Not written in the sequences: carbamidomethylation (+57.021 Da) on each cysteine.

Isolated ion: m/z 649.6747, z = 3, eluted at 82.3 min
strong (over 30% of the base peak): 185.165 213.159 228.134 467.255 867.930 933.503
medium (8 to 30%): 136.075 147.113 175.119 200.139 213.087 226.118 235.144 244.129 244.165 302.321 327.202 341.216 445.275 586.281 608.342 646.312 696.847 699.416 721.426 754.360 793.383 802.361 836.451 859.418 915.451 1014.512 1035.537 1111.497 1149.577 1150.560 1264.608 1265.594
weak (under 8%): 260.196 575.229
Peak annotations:
136.08 → imm. Y
147.11 → y1
185.17 → a2
200.14 → int. IN-CO
213.09 → int. PD
213.16 → b2
228.13 → int. IN
244.13 → int. DK
260.20 → y2
327.20 → b3
341.22 → int. INL
445.28 → y4
467.26 → y8++
608.34 → y5
696.85 → y12++
721.43 → y6
754.36 → y13++
836.45 → y7
859.42 → y15-NH3++
867.93 → y15++
933.50 → y8
1014.51 → b9
1149.58 → y10
1264.61 → y11
Ranking:
1. VINLDKDSEPDIYNAIK | high
PTMs: none; Theoretical neutral mass: 1945.9997 Da; Matched intensity: 75%; Bonds covered: 13 of 16; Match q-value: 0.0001; Stretches of unproven order: V1-I2, S8-E9, N14-A15

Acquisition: The protease here was trypsin.